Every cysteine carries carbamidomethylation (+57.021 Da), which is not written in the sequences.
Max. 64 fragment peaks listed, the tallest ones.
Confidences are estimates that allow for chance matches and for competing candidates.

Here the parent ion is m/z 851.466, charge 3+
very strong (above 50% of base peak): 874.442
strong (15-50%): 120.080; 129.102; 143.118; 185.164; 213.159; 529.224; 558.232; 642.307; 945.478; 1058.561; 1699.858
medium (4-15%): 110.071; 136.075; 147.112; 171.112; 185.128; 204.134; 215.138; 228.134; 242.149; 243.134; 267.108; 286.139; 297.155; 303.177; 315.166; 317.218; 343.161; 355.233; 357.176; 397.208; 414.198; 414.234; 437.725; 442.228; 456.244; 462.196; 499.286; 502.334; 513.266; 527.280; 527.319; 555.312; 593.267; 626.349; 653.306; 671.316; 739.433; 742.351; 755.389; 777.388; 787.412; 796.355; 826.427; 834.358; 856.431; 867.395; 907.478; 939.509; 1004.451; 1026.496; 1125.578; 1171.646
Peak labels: 147.11 = y1 +K, 204.13 = y2 +G, 317.22 = y3 +I, 502.33 = y5 +GK, 777.39 = y7 +CD, 874.44 = y8 +P, 437.73 = y8++, 945.48 = y9 +A, 1058.56 = y10 +L, 1171.65 = y11 +L, 1699.86 = y16, 213.16 = b2 +IV, 442.23 = b5 +GDG, 555.31 = b6 +I, 626.35 = b7 +A, 739.43 = b8 +I, 129.10 = y1-H2O, 856.43 = y8-H2O, 185.16 = a2, 414.23 = a5, 527.32 = a6, 143.12 = GI-CO internal, 171.11 = GI internal, 185.13 = IA internal, 215.14 = EL-CO internal, 242.15 = GIA internal, 243.13 = EL internal, 286.14 = DGI internal, 343.16 = GDGI internal, 355.23 = GIAI internal, 357.18 = NEL internal, 529.22 = PTSNE internal, 558.23 = PCDGK internal, 642.31 = PTSNEL internal, 671.32 = PCDGKI internal
Candidate sequences:
  IVGDGIAILPTSNELLAPCDGKIGK isolated at M+1 (0.90)
Modifications: only the fixed ones
Chemical formula: C112H191N29O36S
Precursor neutral mass: 2551.376 Da (M+1 peak)
Order not fixed by the main ion series: I1-V2, G3-G5, P10-E14, C19-D20, G21-K22

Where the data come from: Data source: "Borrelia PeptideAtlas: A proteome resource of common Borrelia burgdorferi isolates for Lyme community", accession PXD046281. The sample originates from Borreliella burgdorferi. Conditions of this sample: run type: fraction series; strain: B31-5A4; extract: total proteome, high pH reversed-phase fractionation; fraction: fraction 7.